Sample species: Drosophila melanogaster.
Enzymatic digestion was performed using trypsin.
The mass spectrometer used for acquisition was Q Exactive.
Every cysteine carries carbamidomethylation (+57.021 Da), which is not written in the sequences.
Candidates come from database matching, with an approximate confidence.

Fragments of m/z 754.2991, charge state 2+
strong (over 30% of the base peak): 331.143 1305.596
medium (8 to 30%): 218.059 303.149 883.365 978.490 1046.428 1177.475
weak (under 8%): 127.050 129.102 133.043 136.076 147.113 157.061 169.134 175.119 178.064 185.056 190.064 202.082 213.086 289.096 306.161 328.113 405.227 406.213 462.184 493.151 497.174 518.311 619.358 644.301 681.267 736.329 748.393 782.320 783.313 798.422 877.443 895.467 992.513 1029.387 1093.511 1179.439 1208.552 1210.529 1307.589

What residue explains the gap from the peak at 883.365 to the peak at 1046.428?
Peak-to-peak difference 163.063; matches tyrosine (Y), residue mass 163.063.

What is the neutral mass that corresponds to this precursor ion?
Evaluating 2 × (m/z − 1.00728) gives 1506.584 Da.

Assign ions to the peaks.
y1 +K (147.113) | y3 +CV (406.213) | y5 +CD (681.267) | y6 +T (782.320) | y7 +T (883.365) | y8 +Y (1046.428) | y9 +M (1177.475) | b2 +CG (218.059) | b3 +I (331.143) | b4 +M (462.184) | y1-H2O (129.102) | a1 (133.043) | a2 (190.064) | a3 (303.149) | imm. Y (136.076)

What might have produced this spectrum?
CGIMYTTCDCVK
Probability correct: 90%
Lower-ranked matches: none

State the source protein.
Uncharacterized protein, isoform E (anon-WO0140519.32, Q8IPJ1), residues 20 to 31 (not unique: other genes encoding it, 1).